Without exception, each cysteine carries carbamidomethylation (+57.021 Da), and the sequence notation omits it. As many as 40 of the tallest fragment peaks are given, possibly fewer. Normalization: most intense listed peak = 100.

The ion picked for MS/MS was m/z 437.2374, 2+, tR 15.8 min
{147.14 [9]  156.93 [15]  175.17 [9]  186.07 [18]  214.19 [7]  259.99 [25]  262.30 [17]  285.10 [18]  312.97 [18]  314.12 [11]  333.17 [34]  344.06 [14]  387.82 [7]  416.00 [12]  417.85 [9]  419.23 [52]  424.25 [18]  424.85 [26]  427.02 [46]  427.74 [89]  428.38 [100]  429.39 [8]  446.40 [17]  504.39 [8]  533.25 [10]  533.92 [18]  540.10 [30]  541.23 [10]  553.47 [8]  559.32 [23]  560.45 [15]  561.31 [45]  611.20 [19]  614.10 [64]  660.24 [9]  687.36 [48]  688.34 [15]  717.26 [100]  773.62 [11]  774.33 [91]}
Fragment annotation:
147.14 y_1 +K
259.99 y_2 +I
561.31 y_5 +DAD
660.24 y_6 +V
717.26 y_7 +G
774.33 y_8 +G
387.82 y_8(2+)
156.93 b_2 +VG
214.19 b_3 +G
312.97 b_4 +V
614.10 b_7 +DAD
186.07 a_3
428.38 prec-18(2+)
Proposed sequence: VGGVDADIK - confident
Modified residues: none
Formula: C37H64N10O14
Calculated monoisotopic mass: 872.4603 Da
Precursor error: -0.1 ppm
Explained intensity: 46%
Backbone bonds with an ion: 6 of 8
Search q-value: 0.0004
Protein match: Dihydroxy-acid dehydratase (ilvD, A0A2T5IPE6)
Position in protein: 392-400
Taxon: Trichococcus patagoniensis
Precursor neutral mass: 872.460 Da

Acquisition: Material from Trichococcus patagoniensis was analysed. Sample conditions: strain: DSM 18806T; material: cells; treatment: growth at 0 °C; extract: French press lysate, in-gel tryptic digest; fraction: gel slice b. The peptides come from proteins digested with trypsin. MS/MS on LTQ Orbitrap, fragmentation by CID. Fragment masses are of low resolution, good to about 0.5 m/z.